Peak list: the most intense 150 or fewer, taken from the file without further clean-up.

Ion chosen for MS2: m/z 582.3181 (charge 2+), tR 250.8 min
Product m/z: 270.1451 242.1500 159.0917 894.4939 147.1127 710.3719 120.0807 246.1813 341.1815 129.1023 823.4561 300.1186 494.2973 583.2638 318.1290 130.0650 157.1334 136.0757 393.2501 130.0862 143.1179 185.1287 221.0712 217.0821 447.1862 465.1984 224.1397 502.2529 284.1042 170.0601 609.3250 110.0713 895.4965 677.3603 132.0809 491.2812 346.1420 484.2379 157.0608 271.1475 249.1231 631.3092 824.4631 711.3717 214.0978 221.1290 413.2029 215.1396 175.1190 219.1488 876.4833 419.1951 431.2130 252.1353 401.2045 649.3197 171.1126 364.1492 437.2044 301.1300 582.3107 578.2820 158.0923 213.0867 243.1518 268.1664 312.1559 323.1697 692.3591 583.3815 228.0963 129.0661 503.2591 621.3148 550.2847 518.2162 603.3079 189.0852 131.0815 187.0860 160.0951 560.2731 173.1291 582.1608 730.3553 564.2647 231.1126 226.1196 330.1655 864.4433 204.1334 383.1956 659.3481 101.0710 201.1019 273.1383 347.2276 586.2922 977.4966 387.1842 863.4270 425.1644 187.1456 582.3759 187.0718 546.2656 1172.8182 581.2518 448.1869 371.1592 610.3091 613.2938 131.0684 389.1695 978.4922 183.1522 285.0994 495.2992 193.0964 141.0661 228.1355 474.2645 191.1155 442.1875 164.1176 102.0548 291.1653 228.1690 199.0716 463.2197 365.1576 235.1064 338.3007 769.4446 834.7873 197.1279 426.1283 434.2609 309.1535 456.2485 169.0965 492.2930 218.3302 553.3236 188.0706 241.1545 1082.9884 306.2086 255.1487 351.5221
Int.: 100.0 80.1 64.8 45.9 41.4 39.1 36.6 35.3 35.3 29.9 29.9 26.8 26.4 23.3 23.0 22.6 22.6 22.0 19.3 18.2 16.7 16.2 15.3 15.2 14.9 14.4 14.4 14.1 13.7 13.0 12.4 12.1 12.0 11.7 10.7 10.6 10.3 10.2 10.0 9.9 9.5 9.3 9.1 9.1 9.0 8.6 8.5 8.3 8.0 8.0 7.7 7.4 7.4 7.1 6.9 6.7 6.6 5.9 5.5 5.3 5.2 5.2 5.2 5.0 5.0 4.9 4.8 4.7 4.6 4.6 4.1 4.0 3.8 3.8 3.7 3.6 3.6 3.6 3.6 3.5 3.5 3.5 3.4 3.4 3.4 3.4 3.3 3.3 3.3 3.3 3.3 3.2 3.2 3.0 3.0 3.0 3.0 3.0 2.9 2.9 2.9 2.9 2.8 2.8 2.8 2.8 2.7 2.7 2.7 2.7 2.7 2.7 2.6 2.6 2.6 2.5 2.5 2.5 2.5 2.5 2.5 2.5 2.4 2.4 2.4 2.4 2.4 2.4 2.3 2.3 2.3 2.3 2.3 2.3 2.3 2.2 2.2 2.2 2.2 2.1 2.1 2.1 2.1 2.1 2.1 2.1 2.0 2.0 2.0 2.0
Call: [Formyl]-AGIALTDTFVK [0.80]
Precursor neutral mass: 1162.622 Da
Assigned peaks: y1 (147.11), y2 (246.18), y3 (393.25), y4 (494.30), y5 (609.33), y6 (710.37), y7 (823.46), y8 (894.49), b2 (157.06), b3 (270.15), b4 (341.18), y1-H2O (129.10), y1-NH3 (130.09), y2-H2O (228.17), y6-H2O (692.36), y8-H2O (876.48), b3-H2O (252.14), b4-H2O (323.17), a2 (129.07), a3 (242.15), internal GI-CO (143.12), internal IA-CO (157.13), internal GI (171.11), internal IA (185.13), internal LT-CO (187.15), internal TD-CO (189.09), internal LT-H2O (197.13), internal TD-H2O (199.07), internal LT (215.14), internal TD (217.08), internal TF-CO (221.13), internal TF-H2O (231.11), internal TF (249.12), internal TDT-H2O (300.12), internal LTD-H2O (312.16), internal TDT (318.13), internal LTD (330.17), internal DTF-H2O (346.14), internal DTF (364.15), internal ALTD (401.20), internal LTDT (431.21), internal DTFV (463.22), internal TDTF (465.20), Imm-F (120.08), a3 13C (243.15), b3 13C (271.15), y4 13C (495.30), y6 13C (711.37), y7 13C (824.46), y8 13C (895.50)

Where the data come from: Enzymatic digestion was performed using trypsin. Spectra were acquired by HCD fragmentation; the instrument was orbitrap.